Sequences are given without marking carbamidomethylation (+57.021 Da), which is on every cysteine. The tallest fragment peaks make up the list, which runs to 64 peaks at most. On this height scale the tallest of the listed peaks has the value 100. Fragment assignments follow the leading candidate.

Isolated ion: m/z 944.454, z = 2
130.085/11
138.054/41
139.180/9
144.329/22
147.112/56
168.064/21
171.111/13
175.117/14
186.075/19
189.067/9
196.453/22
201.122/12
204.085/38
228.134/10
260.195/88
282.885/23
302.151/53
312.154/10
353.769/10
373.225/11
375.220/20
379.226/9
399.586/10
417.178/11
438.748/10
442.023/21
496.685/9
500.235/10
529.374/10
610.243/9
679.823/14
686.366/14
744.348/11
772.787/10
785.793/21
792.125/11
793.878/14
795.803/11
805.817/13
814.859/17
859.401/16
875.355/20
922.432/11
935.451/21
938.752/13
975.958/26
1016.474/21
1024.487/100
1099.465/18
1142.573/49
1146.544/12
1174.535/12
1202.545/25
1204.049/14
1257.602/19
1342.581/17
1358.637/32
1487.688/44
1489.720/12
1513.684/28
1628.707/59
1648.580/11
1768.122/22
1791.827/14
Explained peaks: 147.112 -> y1 +K; 260.195 -> y2 +I; 375.220 -> y3 +D; 686.366 -> y6 +PVD; 1142.573 -> y10; 1257.602 -> y11 +D; 1358.637 -> y12 +T; 679.823 -> y12++; 1487.688 -> y13 +E; 744.348 -> y13++; 793.878 -> y14++ +V; 859.401 -> y15++ +M; 171.111 -> b2 +IG; 302.151 -> b3 +M; 1202.545 -> b11; 1513.684 -> b14 +PVD; 1628.707 -> b15 +D; 814.859 -> b15++; 130.085 -> y1-NH3; 935.451 -> precursor-H2O++; 189.067 -> int GM; 312.154 -> int PVD; 417.178 -> int GMVE
ID: IGMVETDGQDRPVDDIK
Est. probability: 0.90
Molecular formula: C78H130N22O30S
Matched intensity: 46%
Backbone bonds with an ion: 10 of 16
Protein match: Peptidyl-prolyl cis-trans isomerase (PPIL1, A0A671XT14)
Residues the ladder does not order: I1-G2, G8-R11, P12-D14

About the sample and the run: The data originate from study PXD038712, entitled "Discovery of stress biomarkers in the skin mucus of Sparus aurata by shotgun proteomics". Biological source: Sparus aurata. Experimental condition: material: skin mucus; treatment: repeated net-handling. Digestion enzyme: trypsin. The instrument was Q Exactive.